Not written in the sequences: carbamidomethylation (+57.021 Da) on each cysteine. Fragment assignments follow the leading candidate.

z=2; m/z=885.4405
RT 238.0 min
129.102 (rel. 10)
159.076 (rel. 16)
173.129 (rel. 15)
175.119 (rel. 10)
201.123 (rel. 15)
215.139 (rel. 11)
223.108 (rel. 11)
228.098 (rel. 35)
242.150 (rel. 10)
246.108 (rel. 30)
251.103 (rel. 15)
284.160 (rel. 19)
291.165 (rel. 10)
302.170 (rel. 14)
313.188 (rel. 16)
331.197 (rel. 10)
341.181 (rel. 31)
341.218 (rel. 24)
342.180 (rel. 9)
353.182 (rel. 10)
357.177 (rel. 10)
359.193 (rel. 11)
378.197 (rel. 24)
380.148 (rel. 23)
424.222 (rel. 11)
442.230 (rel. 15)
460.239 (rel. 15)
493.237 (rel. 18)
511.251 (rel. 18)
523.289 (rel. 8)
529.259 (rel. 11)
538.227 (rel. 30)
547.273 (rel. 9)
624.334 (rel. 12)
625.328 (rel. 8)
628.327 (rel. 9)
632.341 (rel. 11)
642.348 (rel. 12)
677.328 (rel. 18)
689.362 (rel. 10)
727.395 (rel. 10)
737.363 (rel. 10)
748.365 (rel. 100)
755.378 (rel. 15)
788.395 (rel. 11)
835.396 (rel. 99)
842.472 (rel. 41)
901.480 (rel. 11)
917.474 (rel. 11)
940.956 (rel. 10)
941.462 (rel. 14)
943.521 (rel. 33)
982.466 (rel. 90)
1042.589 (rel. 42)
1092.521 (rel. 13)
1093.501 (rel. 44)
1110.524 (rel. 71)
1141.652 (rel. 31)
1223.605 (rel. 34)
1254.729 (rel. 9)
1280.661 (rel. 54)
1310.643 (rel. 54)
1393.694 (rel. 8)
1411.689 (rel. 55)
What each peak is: 291.165: y3+; 378.197: y4+; 538.227: y5+; 748.365: y7+; 835.396: y8+; 982.466: y9+; 1110.524: y10+; 1223.605: y11+; 1310.643: y12+; 1411.689: y13+; 159.076: b2+; 246.108: b3+; 359.193: b4+; 460.239: b5+; 547.273: b6+; 129.102: y1-H2O+; 1092.521: y10-H2O+; 1093.501: y10-NH3+; 228.098: b3-H2O+; 341.181: b4-H2O+; 442.230: b5-H2O+; 529.259: b6-H2O+; 642.348: b7-H2O+; 917.474: b9-H2O+; 331.197: a4+; 173.129: internal SI-CO; 201.123: internal SI; 215.139: internal IT; 242.150: internal LQ; 284.160: internal SIT-H2O; 302.170: internal SIT
Assignment: SASITSLQFSPLCSGSK
Posterior probability: 99%
Modifications: only the fixed ones
Theoretical neutral mass: 1768.8666 Da
Precursor mass error: -0.1 ppm
Explained intensity: 63%
Cleavages seen: 12 of 16
Protein match: PH-interacting protein (PHIP, Q8WWQ0)
Organism: Homo sapiens
Measured neutral mass: 1768.866 Da
Order not shown by the fragments: S1-A2, P11-L12, G15-K17

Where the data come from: The origin of the sample is Homo sapiens. Sample conditions: material: peripheral blood mononuclear cell nuclear extract; treatment: none (nuclear proteome); extract: nuclear extract, FASP digest; method: label-free, SAX fractionation; fraction: SAX pH 11. Fragmentation was carried out by HCD.